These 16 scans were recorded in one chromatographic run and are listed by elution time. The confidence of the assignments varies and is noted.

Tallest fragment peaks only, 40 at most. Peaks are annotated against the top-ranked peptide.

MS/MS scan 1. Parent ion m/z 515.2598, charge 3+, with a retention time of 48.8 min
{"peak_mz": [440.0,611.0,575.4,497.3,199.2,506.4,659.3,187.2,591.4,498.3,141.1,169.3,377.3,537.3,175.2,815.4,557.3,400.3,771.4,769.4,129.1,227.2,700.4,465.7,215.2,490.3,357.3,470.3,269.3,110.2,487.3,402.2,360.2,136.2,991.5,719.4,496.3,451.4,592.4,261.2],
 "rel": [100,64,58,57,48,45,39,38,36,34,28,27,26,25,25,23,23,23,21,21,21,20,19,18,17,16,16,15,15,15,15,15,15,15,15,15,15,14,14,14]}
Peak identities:
110.2  H immonium
136.2  Y immonium
175.2  y1
199.2  a2
227.2  b2
269.3  y4++
377.3  b4-H2O
400.3  y3
440.0  y12+++
487.3  y8-H2O++
496.3  y8++
537.3  y4
575.4  y10++
611.0  y11++
659.3  y12++
700.4  y5
771.4  y6
991.5  y8
What it could be:
  LIPAGTGYAYHQD[Dehydrated]R (prob. 85%)
Chemical formula: C70H102N20O20; Explained intensity: 52%; Order taken from the database: G5-T6, G7-Y8, Q12-D13

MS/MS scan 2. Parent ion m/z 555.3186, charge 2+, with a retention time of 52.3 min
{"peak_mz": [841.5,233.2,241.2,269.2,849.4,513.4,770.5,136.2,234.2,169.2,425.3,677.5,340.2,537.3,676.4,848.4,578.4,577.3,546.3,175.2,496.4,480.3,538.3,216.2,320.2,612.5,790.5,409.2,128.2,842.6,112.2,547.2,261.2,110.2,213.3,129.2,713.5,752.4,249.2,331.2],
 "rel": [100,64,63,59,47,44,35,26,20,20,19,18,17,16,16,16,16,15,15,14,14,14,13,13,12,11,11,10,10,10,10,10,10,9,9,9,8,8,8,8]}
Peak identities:
112.2  a1
175.2  y1
241.2  a2
269.2  b2
340.2  b3
480.3  b5-H2O
496.4  y4-NH3
513.4  y4
546.3  p-H2O++
612.5  y5
676.4  b7-H2O
713.5  y6
770.5  y7
841.5  y8
842.6  y8 M+1
What it could be:
  [Delta:H(2)C(2)]-IEAGTVPLQR (prob. 85%)
Explained intensity: 51%; Order taken from the database: I1-E2, P7-Q9

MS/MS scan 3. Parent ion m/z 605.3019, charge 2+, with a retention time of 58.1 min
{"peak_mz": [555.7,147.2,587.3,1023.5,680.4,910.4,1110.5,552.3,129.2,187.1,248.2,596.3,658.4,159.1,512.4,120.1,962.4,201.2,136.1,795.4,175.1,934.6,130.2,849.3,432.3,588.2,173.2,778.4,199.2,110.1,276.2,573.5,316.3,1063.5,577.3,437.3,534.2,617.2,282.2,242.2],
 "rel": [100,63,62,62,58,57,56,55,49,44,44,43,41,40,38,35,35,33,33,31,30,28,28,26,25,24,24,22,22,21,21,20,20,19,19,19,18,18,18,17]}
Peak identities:
147.2  y1
159.1  a2
187.1  b2
248.2  y2
282.2  b3-H2O
432.3  y4
512.4  y9++
534.2  b5-H2O
552.3  b5
555.7  y10++
596.3  p-H2O++
658.4  y6
778.4  b7
795.4  y7
849.3  b8
910.4  y8
962.4  b9
1023.5  y9
1063.5  b10
1110.5  y10
What it could be:
  VSLDDPEALTK and a sodium ion in place of a proton (+21.982 Da), position not fixed by the fragments (prob. 90%)

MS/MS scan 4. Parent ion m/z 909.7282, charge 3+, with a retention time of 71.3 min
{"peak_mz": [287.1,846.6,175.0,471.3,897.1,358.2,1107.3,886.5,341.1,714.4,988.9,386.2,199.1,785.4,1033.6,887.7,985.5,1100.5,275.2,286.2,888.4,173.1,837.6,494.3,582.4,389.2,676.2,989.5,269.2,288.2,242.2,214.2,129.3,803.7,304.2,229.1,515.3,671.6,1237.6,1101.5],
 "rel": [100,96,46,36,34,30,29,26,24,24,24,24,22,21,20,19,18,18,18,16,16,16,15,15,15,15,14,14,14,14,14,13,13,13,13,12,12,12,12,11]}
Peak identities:
173.1  b2
175.0  y1
269.2  b3-H2O
287.1  b3
358.2  a4 or y6++
386.2  b4
494.3  y4
515.3  b5
676.2  y12++
714.4  y6
785.4  y7
837.6  y15-H2O++
846.6  y15++
886.5  y8
897.1  y16++
985.5  y9
1033.6  y18++
1100.5  y10
1101.5  y10 M+1
1107.3  y19++
1237.6  y11
What it could be:
  DGNVEFAW[Oxidation]TPNENHDVTAGYGFDR (prob. 70%)

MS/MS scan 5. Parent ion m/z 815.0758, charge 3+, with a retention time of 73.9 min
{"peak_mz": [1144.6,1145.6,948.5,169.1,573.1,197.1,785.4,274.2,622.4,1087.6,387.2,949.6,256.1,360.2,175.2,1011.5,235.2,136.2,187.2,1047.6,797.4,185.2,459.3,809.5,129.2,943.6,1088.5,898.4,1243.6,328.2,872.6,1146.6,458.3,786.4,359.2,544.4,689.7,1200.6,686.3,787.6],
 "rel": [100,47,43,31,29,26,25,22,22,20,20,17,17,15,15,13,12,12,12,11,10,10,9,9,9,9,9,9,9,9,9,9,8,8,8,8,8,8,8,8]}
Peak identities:
136.2  Y immonium
175.2  y1
360.2  y3
458.3  b4
459.3  y4
544.4  b10++
573.1  y9++
622.4  y5 or y10++
686.3  b6
689.7  b13-H2O++
785.4  y6
786.4  y6 M+1
797.4  b7-NH3
809.5  p-H2O+++
948.5  y7
949.6  y7 M+1
1047.6  y8
1087.6  b10
1088.5  b10 M+1
1144.6  y9
1145.6  y9 M+1
1200.6  b11
1243.6  y10
What it could be:
  AEQQ[Deamidated]LDKDSAIVPVYYYVNAR (prob. 55%)
  AEQ[Deamidated]QLDKDSAIVPVYYYVNAR (prob. 40%)

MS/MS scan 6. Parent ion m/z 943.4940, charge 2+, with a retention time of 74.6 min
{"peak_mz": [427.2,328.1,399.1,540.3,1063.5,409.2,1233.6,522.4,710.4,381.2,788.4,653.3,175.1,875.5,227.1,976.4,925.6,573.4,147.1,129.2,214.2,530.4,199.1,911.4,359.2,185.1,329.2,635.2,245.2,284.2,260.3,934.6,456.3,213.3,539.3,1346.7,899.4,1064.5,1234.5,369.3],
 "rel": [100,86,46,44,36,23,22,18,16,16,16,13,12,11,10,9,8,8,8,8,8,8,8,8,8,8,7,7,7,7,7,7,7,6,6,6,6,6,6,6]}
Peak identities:
129.2  y1-H2O
147.1  y1
185.1  a2
260.3  y2
328.1  b3
359.2  y3
399.1  a4
409.2  b4-H2O
427.2  b4
456.3  y4-NH3
522.4  b5-H2O
530.4  y5
540.3  b5
635.2  b6-H2O
653.3  b6
710.4  b7
788.4  y8
875.5  y9
934.6  p-H2O++
976.4  y10
1063.5  y11
1064.5  y11 M+1
1233.6  y13
1234.5  y13 M+1
1346.7  y14
What it could be:
  [Delta:H(2)C(2)]-EGDVLLGISTSGNSGNVIK (prob. 90%)
Explained intensity: 81%; Order taken from the database: E1-D3, G12-S14, G15-N16

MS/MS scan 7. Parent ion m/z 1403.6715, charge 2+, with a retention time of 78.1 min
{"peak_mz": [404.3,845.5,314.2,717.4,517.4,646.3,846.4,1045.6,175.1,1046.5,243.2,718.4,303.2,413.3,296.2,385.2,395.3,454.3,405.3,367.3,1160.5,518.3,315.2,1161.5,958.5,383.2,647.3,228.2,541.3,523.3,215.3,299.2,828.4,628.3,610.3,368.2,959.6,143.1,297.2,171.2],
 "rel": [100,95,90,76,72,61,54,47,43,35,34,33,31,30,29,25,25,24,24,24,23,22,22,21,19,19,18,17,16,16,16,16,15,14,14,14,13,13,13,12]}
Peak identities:
175.1  y1
215.3  a2
243.2  b2
296.2  b3-H2O
303.2  y2
314.2  b3
385.2  a4
395.3  b4-H2O
404.3  y3
405.3  y3 M+1
413.3  b4
517.4  y4
518.3  y4 M+1
523.3  b5-H2O
541.3  b5
610.3  b6-H2O
628.3  b6
646.3  y5
647.3  y5 M+1
717.4  y6
718.4  y6 M+1
828.4  y7-NH3
845.5  y7
846.4  y7 M+1
958.5  y8
959.6  y8 M+1
1045.6  y9
1046.5  y9 M+1
1160.5  y10
What it could be:
  ELAVQSAN[Deamidated]STNSQSDLDSIQAEITQR (prob. 35%)
  ELAVQSANSTN[Deamidated]SQSDLDSIQAEITQR (prob. 30%)
  ELAVQSANSTNSQ[Deamidated]SDLDSIQAEITQR (prob. 15%)

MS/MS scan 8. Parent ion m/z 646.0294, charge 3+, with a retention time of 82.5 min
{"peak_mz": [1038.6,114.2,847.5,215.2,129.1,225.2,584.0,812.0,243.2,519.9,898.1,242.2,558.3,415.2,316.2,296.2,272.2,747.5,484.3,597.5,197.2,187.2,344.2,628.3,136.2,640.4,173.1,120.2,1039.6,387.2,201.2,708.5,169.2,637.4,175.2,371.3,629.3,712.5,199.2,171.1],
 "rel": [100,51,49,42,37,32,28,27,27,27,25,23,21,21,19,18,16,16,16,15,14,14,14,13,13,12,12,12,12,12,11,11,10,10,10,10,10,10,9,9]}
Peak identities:
114.2  a1
175.2  y1
215.2  a2
225.2  b2-H2O
243.2  b2
272.2  y2
296.2  b3-H2O
371.3  y3
415.2  a4
484.3  y4
519.9  y10++
558.3  b5
584.0  y11++
597.5  y5
712.5  y6
747.5  y14++
812.0  y15++
847.5  y16++
898.1  y17++
1038.6  y10
1039.6  y10 M+1
What it could be:
  [Acetyl]-VTAEDVLKPGTADILVPR (prob. 85%)
Chemical formula: C86H146N22O28; Explained intensity: 68%; Order taken from the database: V6-L7, P9-A12

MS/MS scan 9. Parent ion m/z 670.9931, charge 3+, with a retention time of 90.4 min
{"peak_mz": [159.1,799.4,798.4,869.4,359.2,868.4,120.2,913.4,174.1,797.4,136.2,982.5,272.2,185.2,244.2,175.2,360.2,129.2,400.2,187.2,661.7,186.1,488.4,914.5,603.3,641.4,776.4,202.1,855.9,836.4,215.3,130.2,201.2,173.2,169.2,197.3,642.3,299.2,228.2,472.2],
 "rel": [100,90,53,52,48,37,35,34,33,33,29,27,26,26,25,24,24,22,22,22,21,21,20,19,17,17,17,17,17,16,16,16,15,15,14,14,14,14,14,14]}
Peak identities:
120.2  F immonium
159.1  W immonium
175.2  y1
488.4  y4
603.3  y5
798.4  b13++
799.4  y7
913.4  b7
914.5  b7 M+1
What it could be:
  H[Carbamidomethyl]NDFDLNWIPVDAIER (prob. 20%)
  [Carbamidomethyl]-HNDFDLNWIPVDAIER (prob. 15%)

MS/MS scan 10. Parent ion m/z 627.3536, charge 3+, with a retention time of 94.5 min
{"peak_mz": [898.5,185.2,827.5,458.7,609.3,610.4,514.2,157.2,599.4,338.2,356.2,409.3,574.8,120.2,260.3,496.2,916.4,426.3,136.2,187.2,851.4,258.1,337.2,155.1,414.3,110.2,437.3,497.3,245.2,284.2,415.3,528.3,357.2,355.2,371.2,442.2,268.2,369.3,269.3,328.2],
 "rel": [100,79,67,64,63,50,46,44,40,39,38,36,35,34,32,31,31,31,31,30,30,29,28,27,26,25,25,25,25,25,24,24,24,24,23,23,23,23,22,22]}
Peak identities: none made
What it could be: no peptide assigned

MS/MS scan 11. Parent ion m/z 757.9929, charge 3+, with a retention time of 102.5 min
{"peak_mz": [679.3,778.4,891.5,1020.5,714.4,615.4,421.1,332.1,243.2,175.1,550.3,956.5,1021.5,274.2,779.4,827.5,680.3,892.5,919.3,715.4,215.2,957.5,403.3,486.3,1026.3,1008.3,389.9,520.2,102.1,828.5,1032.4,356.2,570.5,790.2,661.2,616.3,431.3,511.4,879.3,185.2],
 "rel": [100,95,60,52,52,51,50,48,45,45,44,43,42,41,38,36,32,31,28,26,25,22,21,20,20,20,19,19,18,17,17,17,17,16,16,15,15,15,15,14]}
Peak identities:
175.1  y1
274.2  y2
389.9  y6++
403.3  y3
421.1  b3-H2O
520.2  b4-H2O
550.3  y4
570.5  b9++
661.2  y5-H2O
679.3  y5
680.3  y5 M+1
778.4  y6
779.4  y6 M+1
879.3  b7-H2O
891.5  y7
892.5  y7 M+1
1008.3  b8-H2O
1020.5  y8
1021.5  y8 M+1
1026.3  b8
What it could be:
  C[Carbamidomethyl]DM[Dioxidation]VDDEELLELVEM[Oxidation]EVR (prob. 90%)
Chemical formula: C91H150N22O39S3; Explained intensity: 59%; Order taken from the database: C1-E8

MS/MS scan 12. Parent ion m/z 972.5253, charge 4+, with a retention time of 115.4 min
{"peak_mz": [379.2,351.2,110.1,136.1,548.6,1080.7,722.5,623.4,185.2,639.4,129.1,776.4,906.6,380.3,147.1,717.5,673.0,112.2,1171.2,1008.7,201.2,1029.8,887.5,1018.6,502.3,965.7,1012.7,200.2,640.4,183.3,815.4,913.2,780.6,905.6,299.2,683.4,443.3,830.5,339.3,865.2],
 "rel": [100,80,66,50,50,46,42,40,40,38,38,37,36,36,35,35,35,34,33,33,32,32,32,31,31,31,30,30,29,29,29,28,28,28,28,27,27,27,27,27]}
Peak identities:
110.1  H immonium
129.1  y1-H2O
147.1  y1
379.2  b4
380.3  b4 M+1
502.3  y4
639.4  y5
673.0  b20+++
717.5  b7
722.5  b14++
776.4  y6
815.4  y22+++
830.5  y14++
865.2  b17++
905.6  y7
906.6  b18-H2O++
1008.7  b20++
1012.7  b10
1018.6  y8
1029.8  y18++
What it could be:
  GLAHPLKPVVM[Oxidation]LGNN[Deamidated]GLTEGVLAEIEQALEHHELIK (prob. 45%)
  GLAHPLKPVVM[Oxidation]LGNNGLTEGVLAEIEQ[Deamidated]ALEHHELIK (prob. 25%)
  GLAHPLKPVVM[Oxidation]LGNNGLTEGVLAEIEQALEHHELIK at M+1 (prob. 10%)

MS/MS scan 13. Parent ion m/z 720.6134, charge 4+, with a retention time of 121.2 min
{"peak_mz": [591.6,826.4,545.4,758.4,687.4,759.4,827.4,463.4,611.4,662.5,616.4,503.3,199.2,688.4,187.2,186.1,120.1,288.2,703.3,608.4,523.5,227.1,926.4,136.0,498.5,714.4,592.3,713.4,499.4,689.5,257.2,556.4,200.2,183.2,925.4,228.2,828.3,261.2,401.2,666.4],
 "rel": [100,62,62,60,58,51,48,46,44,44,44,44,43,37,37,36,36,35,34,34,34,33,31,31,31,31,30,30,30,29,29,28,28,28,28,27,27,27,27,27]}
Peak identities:
257.2  b4++ or y2-NH3
463.4  b8++
503.3  y4
616.4  y5
662.5  b13++
687.4  y6
713.4  b6
758.4  y7
826.4  b7
925.4  b8
What it could be:
  [Formyl]-M[Oxidation]SHLAELVANAAAAINQASDVAALDNVR (prob. 20%)
  M[Oxidation]S[Formyl]HLAELVANAAAAINQASDVAALDNVR (prob. 10%)

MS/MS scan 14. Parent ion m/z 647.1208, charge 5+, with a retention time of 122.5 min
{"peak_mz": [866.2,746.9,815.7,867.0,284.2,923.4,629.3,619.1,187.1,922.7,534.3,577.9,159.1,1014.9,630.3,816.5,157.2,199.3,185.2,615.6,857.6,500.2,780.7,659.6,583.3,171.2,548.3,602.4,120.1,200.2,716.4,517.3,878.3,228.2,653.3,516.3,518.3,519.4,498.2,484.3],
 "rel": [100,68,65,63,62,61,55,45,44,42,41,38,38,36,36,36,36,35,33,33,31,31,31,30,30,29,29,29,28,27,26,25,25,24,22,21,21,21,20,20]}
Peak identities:
120.1  F immonium
159.1  a2
187.1  b2
284.2  y2
484.3  y4
517.3  b5
602.4  y10++ or b12++
653.3  y17+++
716.4  y12++
780.7  y13++
866.2  y15++
923.4  y16++
1014.9  b20++ or y18++
What it could be:
  DANDTGSTDVQVALLTAQIN[Deamidated]HLQGHFAEHK (prob. 40%)
  DANDTGSTDVQVALLTAQINHLQGHFAEHK at M+1 (prob. 20%)
  DANDTGSTDVQVALLTAQINHLQ[Deamidated]GHFAEHK (prob. 15%)
  DAN[Deamidated]DTGSTDVQVALLTAQINHLQGHFAEHK (prob. 10%)

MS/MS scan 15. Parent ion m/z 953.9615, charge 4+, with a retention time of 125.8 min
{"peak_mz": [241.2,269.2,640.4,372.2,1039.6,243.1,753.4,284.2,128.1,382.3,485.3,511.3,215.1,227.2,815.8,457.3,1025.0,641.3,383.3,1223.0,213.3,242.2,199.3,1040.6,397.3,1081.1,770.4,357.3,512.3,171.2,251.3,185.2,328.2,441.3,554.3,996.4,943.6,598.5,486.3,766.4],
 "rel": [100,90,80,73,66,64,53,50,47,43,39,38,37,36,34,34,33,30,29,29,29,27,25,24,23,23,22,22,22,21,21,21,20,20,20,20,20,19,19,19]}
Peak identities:
128.1  a1
241.2  a2
251.3  b2-H2O
269.2  b2
382.3  b3
441.3  y7++
511.3  b4
640.4  b5
641.3  b5 M+1
753.4  b6
766.4  y6
815.8  y21+++
996.4  y8
1081.1  y18++
1223.0  y21++ or b32+++
What it could be:
  [Acetyl]-LIIEELLEDGSDPDALYTIEHHLSADDFETLEK (prob. 40%)

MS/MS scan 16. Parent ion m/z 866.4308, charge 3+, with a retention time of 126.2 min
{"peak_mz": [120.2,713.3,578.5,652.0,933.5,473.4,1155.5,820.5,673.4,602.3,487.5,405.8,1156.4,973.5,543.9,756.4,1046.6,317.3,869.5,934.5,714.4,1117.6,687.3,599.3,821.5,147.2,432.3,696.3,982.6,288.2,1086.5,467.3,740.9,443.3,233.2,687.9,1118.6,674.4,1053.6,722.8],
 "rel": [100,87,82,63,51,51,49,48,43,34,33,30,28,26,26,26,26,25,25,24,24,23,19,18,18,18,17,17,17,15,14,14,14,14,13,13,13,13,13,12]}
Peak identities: none made
What it could be: no confident match

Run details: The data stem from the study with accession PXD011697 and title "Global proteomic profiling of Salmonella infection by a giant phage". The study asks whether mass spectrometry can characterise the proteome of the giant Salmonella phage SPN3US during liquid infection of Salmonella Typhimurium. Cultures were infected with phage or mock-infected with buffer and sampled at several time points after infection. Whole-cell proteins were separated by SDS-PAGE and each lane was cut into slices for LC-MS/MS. Sample details: organism: Salmonella enterica serovar Typhimurium; material: cells; medium: M9CA medium with glucose. Digestion protease: trypsin. Spectra from Orbitrap Fusion Lumos. Low-resolution MS/MS; allow 0.5 m/z on fragment masses.